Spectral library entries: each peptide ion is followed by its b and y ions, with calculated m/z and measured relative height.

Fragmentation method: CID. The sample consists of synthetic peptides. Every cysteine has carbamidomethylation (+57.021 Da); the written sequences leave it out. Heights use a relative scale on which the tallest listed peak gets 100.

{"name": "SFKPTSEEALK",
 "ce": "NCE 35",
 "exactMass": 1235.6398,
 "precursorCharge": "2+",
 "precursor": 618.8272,
 "masses": [235.108, 260.197, 281.155, 295.163, 331.234, 338.679, 363.203, 389.193, 389.203, 437.729, 453.714, 460.255, 460.277, 489.232, 501.777, 545.774, 561.303, 575.311, 589.319, 648.335, 676.351, 777.378, 777.399, 874.452, 906.420, 977.457, 1002.547, 1090.542, 1149.615],
 "heights": [1, 1, 1, 1, 1, 1, 2, 1, 1, 1, 1, 3, 3, 1, 31, 1, 1, 1, 1, 1, 1, 4, 4, 100, 2, 2, 5, 3, 1],
 "label": ["b2", "y2", "b5++", "y5++", "y3", "y6++", "b3", "b7++", "y7++", "y8++", "b8++", "b4", "y4", "b9++", "y9++", "b10++", "b5", "y10++", "y5", "b6", "y6", "b7", "y7", "y8", "b8", "b9", "y9", "b10", "y10"]}

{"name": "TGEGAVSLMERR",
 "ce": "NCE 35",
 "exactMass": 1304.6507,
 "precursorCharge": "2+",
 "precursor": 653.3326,
 "masses": [288.119, 331.220, 345.140, 396.213, 416.178, 460.263, 481.266, 509.777, 515.246, 566.277, 574.298, 591.303, 602.278, 602.809, 704.387, 715.362, 791.419, 846.403, 890.488, 961.525, 975.445, 1018.546, 1131.546, 1147.589],
 "heights": [5, 54, 3, 7, 9, 4, 13, 100, 10, 8, 30, 10, 7, 7, 5, 4, 13, 4, 7, 1, 20, 2, 30, 1],
 "label": ["b3", "y2", "b4", "y6++", "b5", "y3", "y8++", "y9++", "b6", "b11++", "y10++", "y4", "b7", "y11++", "y5", "b8", "y6", "b9", "y7", "y8", "b10", "y9", "b11", "y10"]}

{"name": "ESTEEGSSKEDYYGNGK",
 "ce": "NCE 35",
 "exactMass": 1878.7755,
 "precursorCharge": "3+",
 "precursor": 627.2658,
 "masses": [204.134, 217.082, 269.635, 318.130, 318.177, 351.166, 375.199, 408.680, 447.172, 468.201, 473.201, 532.723, 537.249, 538.262, 576.215, 580.765, 590.236, 652.791, 671.768, 701.325, 717.313, 720.268, 753.299, 781.810, 781.834, 807.300, 816.352, 832.358, 875.874, 935.395, 945.395, 1064.438, 1179.465],
 "heights": [1, 1, 2, 1, 1, 6, 25, 5, 1, 1, 5, 2, 7, 40, 1, 26, 3, 100, 3, 19, 55, 1, 3, 13, 13, 1, 17, 13, 1, 1, 16, 1, 1],
 "label": ["y2", "b2", "y5++", "b3", "y3", "y6++", "y4", "y7++", "b4", "b9++", "y8++", "b10++", "y9++", "y5", "b5", "y10++", "b11++", "y12++", "b12++", "y6", "y13++", "b7", "b13++", "b14++", "y14++", "b8", "y7", "y15++", "y16++", "b9", "y8", "b10", "b11"]}

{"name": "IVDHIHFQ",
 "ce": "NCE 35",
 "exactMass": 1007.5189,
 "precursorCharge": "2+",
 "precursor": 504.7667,
 "masses": [147.076, 213.160, 233.126, 272.648, 294.145, 328.187, 341.177, 358.198, 398.690, 431.204, 431.732, 448.225, 465.246, 544.288, 578.330, 681.347, 715.389, 796.374, 862.457, 895.442],
 "heights": [6, 23, 1, 1, 42, 15, 5, 17, 62, 90, 90, 41, 26, 24, 22, 27, 97, 100, 34, 5],
 "label": ["y1", "b2", "b4++", "y4++", "y2", "b3", "y5++", "b6++", "y6++", "y3", "b7++", "y7++", "b4", "y4", "b5", "y5", "b6", "y6", "b7", "y7"]}

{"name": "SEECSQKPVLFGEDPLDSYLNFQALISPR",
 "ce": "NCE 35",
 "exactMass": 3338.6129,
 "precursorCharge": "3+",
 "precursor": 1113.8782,
 "masses": [328.708, 346.124, 359.204, 425.174, 466.272, 472.288, 473.700, 506.155, 523.235, 523.293, 579.777, 579.835, 585.372, 593.187, 653.311, 656.409, 681.822, 721.246, 746.343, 762.396, 784.468, 849.341, 867.465, 908.925, 924.978, 931.536, 946.393, 966.438, 989.499, 1009.954, 1018.010, 1045.462, 1045.579, 1091.544, 1148.028, 1148.086, 1158.546, 1158.663, 1197.621, 1205.049, 1246.147, 1278.584, 1305.614, 1310.194, 1321.726, 1362.636, 1374.224, 1408.758, 1491.678, 1523.785, 1562.276, 1583.258, 1606.705, 1636.869, 1733.922, 1816.842, 1848.949, 1931.869],
 "heights": [1, 1, 29, 1, 1, 11, 2, 1, 1, 1, 1, 1, 15, 1, 2, 14, 1, 5, 1, 1, 15, 6, 19, 3, 3, 17, 1, 10, 1, 8, 9, 41, 41, 23, 18, 18, 34, 34, 1, 9, 14, 6, 19, 2, 11, 3, 2, 14, 100, 7, 2, 1, 14, 1, 4, 1, 1, 2],
 "label": ["y6++", "b3", "y3", "b7++", "y8++", "y4", "b8++", "b4", "b9++", "y9++", "b10++", "y10++", "y5", "b5", "b11++", "y6", "b12++", "b6", "b13++", "y13++", "y7", "b7", "y15++", "b16++", "y16++", "y8", "b8", "b17++", "y17++", "b18++", "y18++", "b9", "y9", "y19++", "b20++", "y20++", "b10", "y10", "y21++", "b21++", "y22++", "b22++", "b11", "y23++", "y11", "b12", "y24++", "y12", "b13", "y13", "y27++", "b28++", "b14", "y14", "y15", "b16", "y16", "b17"]}

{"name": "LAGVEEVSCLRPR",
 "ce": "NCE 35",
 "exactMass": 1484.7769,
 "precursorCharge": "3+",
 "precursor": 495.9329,
 "masses": [175.119, 185.128, 242.150, 271.182, 272.172, 341.218, 351.197, 394.713, 428.273, 444.248, 470.261, 508.769, 541.357, 573.290, 599.304, 607.814, 622.824, 686.854, 698.372, 701.388, 785.404, 788.420, 945.435],
 "heights": [1, 27, 8, 1, 1, 12, 2, 8, 1, 13, 4, 1, 1, 100, 2, 1, 11, 94, 1, 1, 1, 1, 1],
 "label": ["y1", "b2", "b3", "y4++", "y2", "b4", "y5++", "y6++", "y3", "y7++", "b5", "y8++", "y4", "y9++", "b6", "b11++", "y10++", "y12++", "b7", "y5", "b8", "y6", "b9"]}

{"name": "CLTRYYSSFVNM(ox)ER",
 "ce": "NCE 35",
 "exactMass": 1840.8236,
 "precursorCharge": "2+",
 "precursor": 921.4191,
 "masses": [274.122, 304.162, 375.170, 449.708, 451.197, 493.224, 516.234, 531.271, 565.240, 639.303, 656.287, 664.308, 694.334, 696.324, 734.338, 769.842, 784.862, 811.377, 834.363, 841.404, 857.397, 898.409, 944.429, 985.441, 1031.462, 1148.504, 1178.530, 1277.598, 1311.567, 1391.641, 1538.677, 1667.719],
 "heights": [3, 2, 5, 1, 2, 1, 1, 18, 8, 4, 8, 6, 9, 2, 10, 5, 7, 11, 13, 7, 100, 26, 10, 14, 9, 23, 17, 49, 28, 17, 5, 42],
 "label": ["b2", "y2", "b3", "y7++", "y3", "y8++", "b8++", "b4", "y4", "b10++", "y10++", "y5", "b5", "b11++", "y11++", "b12++", "y12++", "y6", "b13++", "y13++", "b6", "y7", "b7", "y8", "b8", "y9", "b9", "b10", "y10", "b11", "b12", "b13"]}

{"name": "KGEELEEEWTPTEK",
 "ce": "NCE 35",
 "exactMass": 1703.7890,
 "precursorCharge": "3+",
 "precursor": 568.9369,
 "masses": [186.124, 189.105, 237.632, 276.155, 279.150, 288.155, 315.166, 343.671, 377.203, 381.195, 408.193, 444.209, 445.716, 472.714, 474.256, 510.238, 557.293, 575.304, 616.278, 631.301, 664.804, 686.336, 695.822, 715.328, 761.383, 779.849, 815.378, 890.425, 944.421, 1019.468, 1130.500, 1148.511, 1231.548, 1429.648],
 "heights": [1, 1, 6, 3, 1, 12, 3, 4, 6, 36, 7, 9, 12, 42, 73, 16, 100, 42, 67, 1, 1, 38, 1, 2, 62, 71, 31, 8, 46, 3, 5, 1, 3, 1],
 "label": ["b2", "y3++", "y4++", "y2", "b5++", "y5++", "b3", "b6++", "y3", "y6++", "b7++", "b4", "y7++", "b8++", "y4", "y8++", "b5", "y5", "b10++", "y10++", "b11++", "b6", "y11++", "b12++", "y6", "b13++", "b7", "y7", "b8", "y8", "b9", "y9", "b10", "b12"]}